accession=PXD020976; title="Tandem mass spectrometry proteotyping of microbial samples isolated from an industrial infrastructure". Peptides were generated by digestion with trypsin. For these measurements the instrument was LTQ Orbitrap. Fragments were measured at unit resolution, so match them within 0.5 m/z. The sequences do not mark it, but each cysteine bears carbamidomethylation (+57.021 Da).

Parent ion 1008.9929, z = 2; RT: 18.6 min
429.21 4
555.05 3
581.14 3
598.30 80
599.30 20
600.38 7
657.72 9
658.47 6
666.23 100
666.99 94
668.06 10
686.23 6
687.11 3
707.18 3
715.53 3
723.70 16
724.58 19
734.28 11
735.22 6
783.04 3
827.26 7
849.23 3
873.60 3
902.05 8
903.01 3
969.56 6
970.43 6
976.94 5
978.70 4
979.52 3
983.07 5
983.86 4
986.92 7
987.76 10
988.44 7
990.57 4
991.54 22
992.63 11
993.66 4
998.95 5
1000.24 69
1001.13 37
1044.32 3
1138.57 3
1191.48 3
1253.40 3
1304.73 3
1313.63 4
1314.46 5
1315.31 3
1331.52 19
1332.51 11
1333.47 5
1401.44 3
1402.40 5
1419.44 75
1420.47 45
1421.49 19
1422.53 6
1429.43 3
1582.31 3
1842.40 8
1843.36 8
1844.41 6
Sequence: ITGAVEDSGGFRNDYFLR
Probability: 99%
Modifications: none
Molecular formula: C89H133N25O29
Calculated monoisotopic mass: 2015.9701 Da
Mass error: +0.6 ppm
Share of listed intensity explained: 56%
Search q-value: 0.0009
Observed mass: 2015.971 Da
Fragment ions:
mz,ion
598.30,y4
827.26,y6
1331.52,y11
666.23,y11(2+)
723.70,y12(2+)
902.05,y16(2+)
686.23,b7
1419.44,b14
581.14,y4-NH3
1313.63,y11-H2O
1314.46,y11-NH3
1429.43,y12-NH3
1401.44,b14-H2O
1402.40,b14-NH3
657.72,y11-H2O(2+) or y11-NH3(2+)
1000.24,precursor-H2O(2+)
599.30,y4 M+1
687.11,b7 M+1
1315.31,y11-NH3 M+1
1332.51,y11 M+1
1420.47,b14 M+1